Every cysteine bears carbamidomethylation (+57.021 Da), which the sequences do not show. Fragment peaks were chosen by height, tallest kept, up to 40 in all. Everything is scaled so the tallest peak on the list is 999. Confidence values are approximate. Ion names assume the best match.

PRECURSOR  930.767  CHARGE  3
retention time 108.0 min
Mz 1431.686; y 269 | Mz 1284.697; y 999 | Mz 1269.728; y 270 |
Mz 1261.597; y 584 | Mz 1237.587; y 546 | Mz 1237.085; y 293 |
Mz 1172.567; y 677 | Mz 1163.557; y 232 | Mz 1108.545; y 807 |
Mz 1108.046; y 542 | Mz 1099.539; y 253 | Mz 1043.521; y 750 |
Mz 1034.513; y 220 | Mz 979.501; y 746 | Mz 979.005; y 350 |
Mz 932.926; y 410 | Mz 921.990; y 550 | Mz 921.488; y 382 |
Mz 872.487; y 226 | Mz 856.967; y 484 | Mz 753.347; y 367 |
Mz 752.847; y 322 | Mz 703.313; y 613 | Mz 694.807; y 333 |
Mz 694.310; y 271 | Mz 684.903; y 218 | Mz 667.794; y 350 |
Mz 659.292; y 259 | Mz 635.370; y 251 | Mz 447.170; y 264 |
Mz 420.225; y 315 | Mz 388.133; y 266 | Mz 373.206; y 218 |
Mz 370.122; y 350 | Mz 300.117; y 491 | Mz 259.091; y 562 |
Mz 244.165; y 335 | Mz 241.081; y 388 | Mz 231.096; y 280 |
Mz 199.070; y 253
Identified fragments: 1108.545 y18^2+i, 1043.521 y17^2, 979.501 y16^2+i, 1172.567 y19^2, 921.990 y15^2+i, 1237.587 y20^2+i, 1108.046 y18^2, 300.117 b3-H2O, 856.967 y14^2, 921.488 y15^2, 370.122 int(EEE-H2O), 979.005 y16^2, 420.225 y3, 1237.085 y20^2, 1269.728 y10, 388.133 int(EEE), 447.170 b4, 1099.539 y18-NH3^2, 635.370 y10^2, 1163.557 y19-H2O^2, 872.487 y7, 1034.513 y17-H2O^2, 684.903 y11^2
Putative peptide: TSEEEEEDESQEVLQRPLEICLK (0.99)
Elemental formula: C115H188N30O48S
Intensity explained: 58%
Backbone bonds with an ion: 11 of 22
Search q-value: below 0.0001
Measured neutral mass: 2789.279 Da

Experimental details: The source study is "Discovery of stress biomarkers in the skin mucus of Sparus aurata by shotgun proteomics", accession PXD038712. The sample under study is from Sparus aurata. The sample: material: skin mucus; treatment: hypoxia. The proteins had been digested by trypsin. Measured on Q Exactive.